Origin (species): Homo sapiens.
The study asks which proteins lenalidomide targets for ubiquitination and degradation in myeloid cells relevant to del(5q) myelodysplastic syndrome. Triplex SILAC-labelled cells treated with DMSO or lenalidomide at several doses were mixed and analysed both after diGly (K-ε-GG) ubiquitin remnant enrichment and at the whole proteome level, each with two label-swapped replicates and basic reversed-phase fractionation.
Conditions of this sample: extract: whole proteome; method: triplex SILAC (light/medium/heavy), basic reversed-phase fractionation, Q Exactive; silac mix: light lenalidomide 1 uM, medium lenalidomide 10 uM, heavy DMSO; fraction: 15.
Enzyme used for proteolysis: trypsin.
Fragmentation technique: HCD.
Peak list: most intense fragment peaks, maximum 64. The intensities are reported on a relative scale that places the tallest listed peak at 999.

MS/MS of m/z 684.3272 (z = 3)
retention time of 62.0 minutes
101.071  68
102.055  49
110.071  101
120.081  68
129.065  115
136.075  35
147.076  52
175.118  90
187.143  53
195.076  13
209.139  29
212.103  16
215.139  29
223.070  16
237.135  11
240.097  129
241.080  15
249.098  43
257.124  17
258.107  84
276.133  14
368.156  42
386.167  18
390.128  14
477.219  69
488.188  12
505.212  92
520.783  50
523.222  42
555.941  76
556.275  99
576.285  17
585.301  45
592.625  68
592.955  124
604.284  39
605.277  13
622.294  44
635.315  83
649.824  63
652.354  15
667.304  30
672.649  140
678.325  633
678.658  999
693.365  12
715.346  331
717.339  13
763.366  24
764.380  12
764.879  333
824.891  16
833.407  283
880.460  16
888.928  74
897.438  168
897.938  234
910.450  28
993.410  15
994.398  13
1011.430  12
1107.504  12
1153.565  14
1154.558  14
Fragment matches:
imm. Q: 101.07
a1: 102.06
imm. H: 110.07
imm. F: 120.08
y1: 175.12
internal HV-CO: 209.14
internal HV: 237.14
b2-H2O: 240.10
b2-NH3: 241.08
internal QQ: 257.12
b2: 258.11
internal FQ: 276.13
b3-H2O: 368.16
b3: 386.17
internal MEE: 390.13
b4-H2O: 505.21
y8^2: 520.78
b4: 523.22
y13^3: 555.94
y13^3 M+1: 556.28
y9^2: 585.30
b5-H2O: 604.28
b5: 622.29
y5-NH3: 635.32
y10^2: 649.82
y5: 652.35
precursor-H2O^3: 678.33
precursor-NH3^3: 678.66
y11^2: 715.35
y12^2: 764.88
y13-NH3^2: 824.89
y13^2: 833.41
y14-NH3^2: 888.93
y14^2: 897.44
y14^2 M+1: 897.94
y7-NH3: 910.45
b8-H2O: 993.41
b8-NH3: 994.40
Peptide: EQQHVMEELFQSSFRR
P(correct): 99%
Modifications: none
Molecular formula: C88H135N27O28S
Intensity explained: 82%
Bonds covered: 9 of 15
Measured neutral mass: 2049.960 Da
Order not fixed by the main ion series: E1-Q2, L9-Q11, S12-R15